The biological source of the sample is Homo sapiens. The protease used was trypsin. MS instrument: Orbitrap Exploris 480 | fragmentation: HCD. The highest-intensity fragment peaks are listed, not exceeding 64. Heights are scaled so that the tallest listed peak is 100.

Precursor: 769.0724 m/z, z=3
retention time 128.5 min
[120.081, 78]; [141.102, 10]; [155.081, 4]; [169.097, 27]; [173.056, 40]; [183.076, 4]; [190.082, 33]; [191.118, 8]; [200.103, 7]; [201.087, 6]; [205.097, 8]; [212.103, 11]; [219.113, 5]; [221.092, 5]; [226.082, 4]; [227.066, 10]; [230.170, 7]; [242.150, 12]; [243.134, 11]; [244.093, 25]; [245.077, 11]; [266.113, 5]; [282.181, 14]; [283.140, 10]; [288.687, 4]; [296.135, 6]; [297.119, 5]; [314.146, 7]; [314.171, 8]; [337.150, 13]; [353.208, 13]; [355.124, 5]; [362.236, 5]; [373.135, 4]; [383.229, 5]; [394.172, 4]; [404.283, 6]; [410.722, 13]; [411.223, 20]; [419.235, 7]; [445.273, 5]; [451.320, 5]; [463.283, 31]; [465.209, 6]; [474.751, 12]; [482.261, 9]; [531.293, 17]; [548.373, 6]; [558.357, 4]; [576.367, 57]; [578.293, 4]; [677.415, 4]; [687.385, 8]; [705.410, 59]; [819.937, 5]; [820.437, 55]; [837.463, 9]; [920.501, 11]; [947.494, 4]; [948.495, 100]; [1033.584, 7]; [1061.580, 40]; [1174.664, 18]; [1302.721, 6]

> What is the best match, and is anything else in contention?
[TMTpro]-GTLEDQIIQANPALEAFGN
Confidence: 0.99
Runners-up: none in contention

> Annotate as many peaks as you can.
y2 190.082, y3 337.150, b1 362.236, b2 463.283, b3 576.367, b4 705.410, b5 820.437, b6 948.495, b7 1061.580, b8 1174.664, b9 1302.721, y2-NH3 173.056, b2-H2O 445.273, b3-H2O 558.357, a3 548.373, a4 677.415, a6 920.501, a7 1033.584, int PA-CO 141.102, int PA 169.097, int EA-H2O 183.076, int AF-CO 191.118, int QA 200.103, int EA 201.087, int FG 205.097, int NP 212.103, int AF 219.113, int ED-H2O 227.066, int QI 242.150, int LE 243.134, int DQ 244.093, int ED 245.077, int PAL 282.181, int ANP 283.140, int QAN 314.146, int ALE 314.171, int EDQ-H2O 355.124, int EDQ 373.135, int PALE 411.223, int PALEA 482.261, immonium F 120.081

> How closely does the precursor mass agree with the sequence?
The expected m/z is 769.0714, making the error +1.4 ppm.

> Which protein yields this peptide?
Myosin-6 (MYH6, P13533), residues 215 to 233 (shared; other genes: 1).

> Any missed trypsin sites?
No, none.